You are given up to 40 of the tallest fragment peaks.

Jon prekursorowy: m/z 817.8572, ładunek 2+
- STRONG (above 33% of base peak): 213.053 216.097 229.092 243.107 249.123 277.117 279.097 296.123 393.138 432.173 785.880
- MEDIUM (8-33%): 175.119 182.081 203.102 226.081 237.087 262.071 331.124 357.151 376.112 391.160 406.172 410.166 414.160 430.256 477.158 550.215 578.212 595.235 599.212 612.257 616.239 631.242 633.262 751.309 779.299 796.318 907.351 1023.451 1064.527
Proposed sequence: FENQNYAGVTTNNY (prob. 0.99)
Mods: none
Bond coverage: 8 of 13
Taxon: Chlamydomonas reinhardtii
Observed mass: 1633.700 Da
Order not shown by the fragments: F1-E2, Q4-N5, A7-V9
Explained peaks: 277.117 (b(2)), 296.123 (y(2)), 249.123 (a(2)), 393.138 (y(3)-NH3), 279.097 (y(2)-NH3), 410.166 (y(3)), 391.160 (b(3)), 779.299 (b(6)-NH3), 595.235 (y(5)-NH3), 796.318 (b(6)), 616.239 (b(5)-NH3), 907.351 (b(8)-NH3), 357.151 (internal NQN), 182.081 (y(1)), 406.172 (internal QNY), 1023.451 (b(9)), 633.262 (b(5)), 612.257 (y(5))

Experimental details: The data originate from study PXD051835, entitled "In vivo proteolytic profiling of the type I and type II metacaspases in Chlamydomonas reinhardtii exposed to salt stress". The sample comes from Chlamydomonas reinhardtii. The enzyme used for digestion was trypsin. The instrument was Q Exactive HF.